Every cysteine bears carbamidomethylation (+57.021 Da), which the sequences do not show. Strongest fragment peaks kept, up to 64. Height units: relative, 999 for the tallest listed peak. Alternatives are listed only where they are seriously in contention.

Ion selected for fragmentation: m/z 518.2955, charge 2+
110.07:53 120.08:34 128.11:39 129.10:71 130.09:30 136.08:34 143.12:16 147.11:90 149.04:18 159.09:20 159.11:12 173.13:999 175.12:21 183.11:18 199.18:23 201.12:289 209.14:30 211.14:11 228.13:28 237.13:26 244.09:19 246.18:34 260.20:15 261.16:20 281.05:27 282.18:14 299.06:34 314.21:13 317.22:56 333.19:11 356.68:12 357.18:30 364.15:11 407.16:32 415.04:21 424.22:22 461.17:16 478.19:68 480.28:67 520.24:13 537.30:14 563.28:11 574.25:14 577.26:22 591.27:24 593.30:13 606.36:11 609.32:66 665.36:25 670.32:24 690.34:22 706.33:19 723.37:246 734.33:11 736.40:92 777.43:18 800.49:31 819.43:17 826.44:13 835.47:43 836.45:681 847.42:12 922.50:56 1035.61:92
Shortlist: {"LSVAQLYNK": "confident"}
Elemental formula: C47H78N12O14; Calculated monoisotopic mass: 1034.5760 Da; Error: +0.4 ppm; Cleavages seen: 8 of 8; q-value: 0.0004
Peaks accounted for: 147.11: y1, 261.16: y2, 424.22: y3, 537.30: y4, 665.36: y5, 736.40: y6, 835.47: y7, 922.50: y8, 201.12: b2, 129.10: y1-H2O, 130.09: y1-NH3, 183.11: b2-H2O, 282.18: b3-H2O, 173.13: a2, 136.08: imm. Y

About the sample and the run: Sample: Nicotiana benthamiana. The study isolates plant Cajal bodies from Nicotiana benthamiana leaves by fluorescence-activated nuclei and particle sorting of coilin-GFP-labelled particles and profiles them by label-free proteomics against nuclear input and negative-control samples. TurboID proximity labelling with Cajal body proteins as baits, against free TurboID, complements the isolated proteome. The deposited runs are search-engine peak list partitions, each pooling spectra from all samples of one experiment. Protein digestion was performed with trypsin. Where isotope peaks gave a fragment's charge, it was converted to its singly charged m/z.